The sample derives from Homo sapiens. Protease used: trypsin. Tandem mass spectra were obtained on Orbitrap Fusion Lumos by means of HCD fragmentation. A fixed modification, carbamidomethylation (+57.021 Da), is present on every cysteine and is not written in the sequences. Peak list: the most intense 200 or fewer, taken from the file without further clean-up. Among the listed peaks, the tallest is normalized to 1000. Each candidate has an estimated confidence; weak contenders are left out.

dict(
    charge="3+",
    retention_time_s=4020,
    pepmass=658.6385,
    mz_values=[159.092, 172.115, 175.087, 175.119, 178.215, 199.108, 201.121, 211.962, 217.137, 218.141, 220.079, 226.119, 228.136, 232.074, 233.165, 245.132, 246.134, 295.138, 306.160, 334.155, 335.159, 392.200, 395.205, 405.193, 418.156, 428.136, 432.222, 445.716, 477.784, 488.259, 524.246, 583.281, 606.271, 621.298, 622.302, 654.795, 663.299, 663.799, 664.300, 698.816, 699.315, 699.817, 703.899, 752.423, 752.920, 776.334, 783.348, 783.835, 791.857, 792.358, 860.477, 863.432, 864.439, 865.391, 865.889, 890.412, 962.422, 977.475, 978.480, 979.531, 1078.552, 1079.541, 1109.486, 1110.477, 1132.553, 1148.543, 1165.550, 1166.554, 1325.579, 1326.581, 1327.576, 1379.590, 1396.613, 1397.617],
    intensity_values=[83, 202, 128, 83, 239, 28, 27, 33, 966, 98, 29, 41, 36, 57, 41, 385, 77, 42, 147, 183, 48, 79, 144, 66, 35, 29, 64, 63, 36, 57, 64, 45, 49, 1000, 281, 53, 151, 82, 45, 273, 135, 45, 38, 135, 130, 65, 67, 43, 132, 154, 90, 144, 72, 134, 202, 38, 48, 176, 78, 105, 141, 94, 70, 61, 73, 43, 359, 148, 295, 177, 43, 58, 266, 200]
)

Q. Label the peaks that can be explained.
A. [(175.119, "y1"), (395.205, "y3"), (524.246, "y4"), (621.298, "y5"), (863.432, "y6"), (432.222, "y6^2"), (977.475, "y7"), (1165.550, "y9"), (583.281, "y9^2"), (1325.579, "y10"), (663.299, "y10^2"), (698.816, "y11^2"), (791.857, "y12^2"), (865.391, "y13^2"), (245.132, "b2"), (392.200, "b3"), (1379.590, "y11-NH3"), (783.348, "y12-NH3^2"), (217.137, "a2"), (232.074, "int AC"), (306.160, "int FW-CO"), (334.155, "int FW"), (405.193, "int FWA"), (418.156, "int WAC"), (159.092, "immonium W"), (218.141, "a2 iso1"), (246.134, "b2 iso1"), (335.159, "int FW iso1"), (622.302, "y5 iso1"), (663.799, "y10^2 iso1"), (664.300, "y10^2 iso2"), (699.315, "y11^2 iso1"), (699.817, "y11^2 iso2"), (792.358, "y12^2 iso1"), (864.439, "y6 iso1"), (865.889, "y13^2 iso1"), (978.480, "y7 iso1"), (1166.554, "y9 iso1"), (1326.581, "y10 iso1"), (1327.576, "y10 iso2")]

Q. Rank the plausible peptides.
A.
#1 MLFWACSTNK(+114.04)PEGYR - 0.99

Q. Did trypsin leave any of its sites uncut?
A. Missed sites: 0.

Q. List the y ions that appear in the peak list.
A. y1, y3, y4, y5, y6, y7, y9, y10, y11, y12 and y13.

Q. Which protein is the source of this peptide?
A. FAS-associated factor 2 (FAF2, Q96CS3), residues 206 to 220.